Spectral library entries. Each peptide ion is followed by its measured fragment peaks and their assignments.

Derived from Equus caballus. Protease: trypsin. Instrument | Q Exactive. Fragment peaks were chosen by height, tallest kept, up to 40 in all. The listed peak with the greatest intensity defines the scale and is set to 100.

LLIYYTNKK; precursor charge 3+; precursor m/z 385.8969
130.065	6	?
130.086	25	y1-NH3
130.106	4	?
132.081	4	?
136.076	100	Y immonium
147.113	20	y1
156.077	4	?
159.092	4	?
170.060	10	?
171.149	5	?
175.119	11	?
199.180	46	a2
209.092	3	?
215.955	4	?
216.098	4	internal TN
216.954	8	?
221.311	4	?
226.118	12	?
227.175	9	b2
243.145	8	internal NK
244.166	10	?
249.160	15	?
268.954	6	?
275.208	6	y2
286.926	4	?
299.139	8	internal YY-CO
314.146	15	?
327.133	4	internal YY
344.193	3	internal TNK
345.223	4	?
389.250	7	y3
414.271	3	?
433.219	4	?
461.214	4	?
490.299	9	y4
596.282	5	?
653.360	10	y5
816.425	12	y6
Probability correct: 99%